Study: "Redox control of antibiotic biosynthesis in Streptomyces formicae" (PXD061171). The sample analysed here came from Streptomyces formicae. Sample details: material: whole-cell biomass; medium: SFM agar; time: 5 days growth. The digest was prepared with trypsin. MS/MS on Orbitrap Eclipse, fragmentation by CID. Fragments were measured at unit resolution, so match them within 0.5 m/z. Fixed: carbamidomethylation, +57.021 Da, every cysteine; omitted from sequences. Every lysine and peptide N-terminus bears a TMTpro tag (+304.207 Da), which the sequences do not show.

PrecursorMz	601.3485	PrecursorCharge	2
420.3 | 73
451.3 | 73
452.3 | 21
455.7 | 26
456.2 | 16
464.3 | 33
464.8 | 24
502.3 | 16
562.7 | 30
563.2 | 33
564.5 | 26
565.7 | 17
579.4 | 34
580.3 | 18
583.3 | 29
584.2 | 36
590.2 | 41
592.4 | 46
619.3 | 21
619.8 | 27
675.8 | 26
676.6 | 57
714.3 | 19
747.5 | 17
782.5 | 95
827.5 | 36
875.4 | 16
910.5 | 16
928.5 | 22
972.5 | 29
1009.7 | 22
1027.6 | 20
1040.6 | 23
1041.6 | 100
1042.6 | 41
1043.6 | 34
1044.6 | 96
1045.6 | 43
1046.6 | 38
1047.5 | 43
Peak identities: 782.5: y6 | 420.3: b1 | 714.3: b3 | 827.5: b4 | 928.5: b5 | 1027.6: b6 | 910.5: b5-H2O | 1009.7: b6-H2O | 592.4: parent-H2O^2+
Ranked matches: {"DFFITVR": "99%"}
Chemical formula: C51[13C]7H89N11[15N]2O14 | Calculated monoisotopic mass: 1200.6827 Da | Explained intensity: 24% | Bonds covered: 5 of 6 | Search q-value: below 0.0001 | Taxon: Streptomyces formicae | Neutral mass: 1200.682 Da | Order taken from the database: none